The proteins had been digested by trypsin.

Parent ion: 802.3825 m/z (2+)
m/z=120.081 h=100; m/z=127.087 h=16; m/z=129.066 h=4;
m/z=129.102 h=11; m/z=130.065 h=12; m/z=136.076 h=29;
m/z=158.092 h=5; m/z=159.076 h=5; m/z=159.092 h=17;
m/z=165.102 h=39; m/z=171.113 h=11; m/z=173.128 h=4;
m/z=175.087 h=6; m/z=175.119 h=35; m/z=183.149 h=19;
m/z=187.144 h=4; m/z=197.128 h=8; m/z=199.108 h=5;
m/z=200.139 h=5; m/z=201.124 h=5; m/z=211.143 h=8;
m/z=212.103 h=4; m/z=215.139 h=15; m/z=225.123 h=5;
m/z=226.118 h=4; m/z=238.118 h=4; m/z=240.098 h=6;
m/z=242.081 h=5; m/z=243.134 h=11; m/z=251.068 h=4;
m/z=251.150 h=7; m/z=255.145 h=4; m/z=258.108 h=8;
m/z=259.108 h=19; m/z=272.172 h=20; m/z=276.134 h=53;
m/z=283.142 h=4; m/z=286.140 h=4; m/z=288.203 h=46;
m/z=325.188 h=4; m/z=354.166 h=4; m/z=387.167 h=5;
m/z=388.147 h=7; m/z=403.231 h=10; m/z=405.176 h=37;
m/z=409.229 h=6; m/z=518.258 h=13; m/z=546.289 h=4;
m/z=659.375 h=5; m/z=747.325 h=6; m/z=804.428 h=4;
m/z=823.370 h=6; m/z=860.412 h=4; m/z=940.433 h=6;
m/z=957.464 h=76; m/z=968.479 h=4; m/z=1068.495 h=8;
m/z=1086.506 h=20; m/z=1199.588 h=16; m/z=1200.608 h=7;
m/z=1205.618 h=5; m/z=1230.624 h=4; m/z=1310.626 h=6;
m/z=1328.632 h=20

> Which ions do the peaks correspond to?
imm. F 120.08 | y1-NH3 158.09 | y1 175.12 | internal PL-CO 183.15 | internal PL 211.14 | internal EI-CO 215.14 | internal EI-H2O 225.12 | internal QE-H2O 240.10 | internal EI 243.13 | internal QE 258.11 | b2-NH3 259.11 | b2 276.13 | y2 288.20 | internal PLN 325.19 | b3-H2O 387.17 | b3-NH3 388.15 | y3 403.23 | b3 405.18 | b4 518.26 | y6 747.33 | y7 860.41 | y8-NH3 940.43 | y8 957.46 | b9-H2O 1068.50 | b9 1086.51 | y10 1199.59 | y11-H2O 1310.63 | y11 1328.63

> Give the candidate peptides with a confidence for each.
FQEIEPLNDDDLR
Assignment confidence: near certain, 99%

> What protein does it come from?
Nudix hydrolase domain-containing protein (PTSG_01783, F2TYY4, Salpingoeca rosetta), residues 607 to 619.

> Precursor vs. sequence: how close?
Since the calculated m/z is 802.3836, the error works out to -1.3 ppm.

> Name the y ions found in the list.
y1, y2, y3, y6, y7, y8, y10 and y11.

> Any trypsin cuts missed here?
No missed cleavages.